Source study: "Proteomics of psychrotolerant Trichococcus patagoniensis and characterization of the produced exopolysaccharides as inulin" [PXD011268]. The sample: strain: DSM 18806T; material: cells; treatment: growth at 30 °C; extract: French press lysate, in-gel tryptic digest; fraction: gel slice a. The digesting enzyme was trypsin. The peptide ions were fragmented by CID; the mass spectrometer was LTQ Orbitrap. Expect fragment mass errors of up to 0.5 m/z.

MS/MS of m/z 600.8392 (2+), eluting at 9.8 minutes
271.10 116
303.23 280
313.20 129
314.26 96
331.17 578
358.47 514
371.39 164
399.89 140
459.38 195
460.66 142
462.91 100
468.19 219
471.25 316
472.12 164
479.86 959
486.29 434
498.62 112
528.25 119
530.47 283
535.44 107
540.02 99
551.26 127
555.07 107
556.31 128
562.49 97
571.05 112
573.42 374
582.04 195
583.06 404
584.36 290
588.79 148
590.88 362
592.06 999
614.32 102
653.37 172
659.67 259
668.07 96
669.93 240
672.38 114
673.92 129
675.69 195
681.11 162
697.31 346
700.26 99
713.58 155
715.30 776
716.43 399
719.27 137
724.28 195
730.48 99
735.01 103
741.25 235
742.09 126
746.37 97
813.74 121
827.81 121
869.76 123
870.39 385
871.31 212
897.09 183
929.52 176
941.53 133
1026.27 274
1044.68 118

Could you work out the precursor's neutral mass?
1199.664 Da. Working: subtract the proton mass 1.00728 from the m/z, then multiply by 2.

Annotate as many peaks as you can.
y2 +RR at 331.17, y4 +LE at 573.42, y6 +AA at 715.30, y6(2+) at 358.47, y8(2+) +KD at 479.86, b4 at 486.29, b7 +AAL at 741.25, b8 +E at 870.39, y2-H2O at 313.20, y4-NH3 at 556.31, b4-H2O at 468.19, b7-NH3 at 724.28, b3 or b7(2+) at 371.39, precursor-H2O(2+) at 592.06, y6 M+1 at 716.43, b7 M+1 at 742.09, b8 M+1 at 871.31

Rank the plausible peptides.
IEKDAALERR
Certainty: high

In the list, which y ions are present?
y2, y4, y6 and y8.

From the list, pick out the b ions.
b4, b7 and b8.

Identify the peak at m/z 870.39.
m/z 870.39 represents b8, namely the first 8 residues (IEKDAALE), charge 1+.